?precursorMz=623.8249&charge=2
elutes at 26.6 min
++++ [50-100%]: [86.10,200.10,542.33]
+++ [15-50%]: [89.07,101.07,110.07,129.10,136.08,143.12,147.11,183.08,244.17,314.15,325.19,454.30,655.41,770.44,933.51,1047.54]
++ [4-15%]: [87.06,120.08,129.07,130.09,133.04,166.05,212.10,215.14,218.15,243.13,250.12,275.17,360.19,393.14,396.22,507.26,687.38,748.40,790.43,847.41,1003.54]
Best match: AQNYDIPNLAK
Chance of being right: 0.99
Formula: C55H87N15O18
Calculated monoisotopic mass: 1245.6354 Da
Intensity explained: 65%
Backbone bonds with an ion: 7 of 10
Protein match: Short transmembrane mitochondrial protein 1 (STMP1, E0CX11)
Position in protein: 19-29
Explained peaks: Imm-L/I at 86.10 | Imm-N at 87.06 | Imm-Q at 101.07 | y(1)-H2O at 129.10 | y(1)-NH3 at 130.09 | Imm-Y at 136.08 | y(1) at 147.11 | b(2)-NH3 at 183.08 | b(2) at 200.10 | internal PN at 212.10 | y(2) at 218.15 | b(3) at 314.15 | internal IPN at 325.19 | internal NYD at 393.14 | internal PNLA at 396.22 | y(5) at 542.33 | y(6) at 655.41 | y(7) at 770.44 | y(8) at 933.51 | y(9) at 1047.54

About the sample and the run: Species of origin: Homo sapiens. Fragmented using HCD.